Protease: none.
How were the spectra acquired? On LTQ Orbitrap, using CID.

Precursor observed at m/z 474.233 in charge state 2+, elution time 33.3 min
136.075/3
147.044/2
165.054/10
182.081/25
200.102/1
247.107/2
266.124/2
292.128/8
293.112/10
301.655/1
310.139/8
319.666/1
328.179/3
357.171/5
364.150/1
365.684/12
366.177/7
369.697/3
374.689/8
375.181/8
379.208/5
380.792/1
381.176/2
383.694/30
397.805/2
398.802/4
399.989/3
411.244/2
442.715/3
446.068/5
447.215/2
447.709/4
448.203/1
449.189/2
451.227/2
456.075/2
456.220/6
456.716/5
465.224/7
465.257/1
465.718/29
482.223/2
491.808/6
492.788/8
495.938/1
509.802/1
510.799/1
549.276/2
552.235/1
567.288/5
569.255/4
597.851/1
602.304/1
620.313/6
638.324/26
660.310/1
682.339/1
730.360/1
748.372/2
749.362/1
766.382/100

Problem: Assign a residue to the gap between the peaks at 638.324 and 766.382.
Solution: Observed difference: 128.058. Matching residue: glutamine (Q). Residue mass: 128.059.

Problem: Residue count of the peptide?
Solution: 9 residues in total.

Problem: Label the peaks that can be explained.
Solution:
mz,ion
182.081,y1 +Y
310.139,y2 +Q
381.176,y3 +A
482.223,y4 +T
569.255,y5 +S
682.339,y6 +L
266.124,b3 +AGH
379.208,b4 +L
567.288,b6 +ST
638.324,b7 +A
319.666,b7 2+
766.382,b8 +Q
383.694,b8 2+
292.128,y2-H2O
293.112,y2-NH3
364.150,y3-NH3
549.276,b6-H2O
620.313,b7-H2O
748.372,b8-H2O
749.362,b8-NH3
374.689,b8-H2O 2+
375.181,b8-NH3 2+
465.224,prec-H2O 2+
465.718,prec-NH3 2+
200.102,int. AQ
136.075,immonium Y

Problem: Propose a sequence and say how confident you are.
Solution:
1) AGHLSTAQY, probability 0.99